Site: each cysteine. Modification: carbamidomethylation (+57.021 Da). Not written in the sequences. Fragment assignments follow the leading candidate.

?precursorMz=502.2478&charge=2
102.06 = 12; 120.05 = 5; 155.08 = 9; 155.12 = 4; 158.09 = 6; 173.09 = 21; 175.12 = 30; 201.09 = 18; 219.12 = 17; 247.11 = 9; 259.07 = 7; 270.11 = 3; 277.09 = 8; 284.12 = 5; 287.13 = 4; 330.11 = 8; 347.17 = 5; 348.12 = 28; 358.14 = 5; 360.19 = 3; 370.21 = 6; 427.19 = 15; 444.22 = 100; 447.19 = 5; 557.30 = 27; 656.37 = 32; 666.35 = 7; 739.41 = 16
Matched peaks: 175.12 -> y1 +R | 347.17 -> y3 +GD | 444.22 -> y4 +P | 557.30 -> y5 +I | 656.37 -> y6 +V | 201.09 -> b2 +AE | 348.12 -> b3 +M(+15.99) | 447.19 -> b4 +V | 158.09 -> y1-NH3 | 427.19 -> y4-NH3 | 739.41 -> y7-CH4SO | 284.12 -> b3-CH4SO | 330.11 -> b3-H2O | 173.09 -> a2 | 155.08 -> int(PG) | 219.12 -> int(M(+15.99)V-CO) | 247.11 -> int(M(+15.99)V) | 259.07 -> int(EM(+15.99)-H2O) | 270.11 -> int(PGD) | 277.09 -> int(EM(+15.99)) | 360.19 -> int(M(+15.99)VI) | 102.06 -> imm E
Assignment: AEM(+15.99)VIPGDR
Assignment confidence: 0.99
Modified residues: oxidation on M3
Molecular formula: C41H70N12O15S
Theoretical neutral mass: 1002.4804 Da
Intensity explained: 92%
Protein's organism: Synechococcus elongatus
Neutral mass: 1002.481 Da

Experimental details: The sample was sourced from Synechococcus elongatus PCC 7942 = FACHB-805. Recorded for this sample: strain: PCC 7942; material: isolated thylakoid membranes; genotype: wild type; medium: BG11; treatment: growth light (40 µmol photons m-2 s-1); time: 14 days. The digestion used trypsin. The instrument in this experiment was Q Exactive.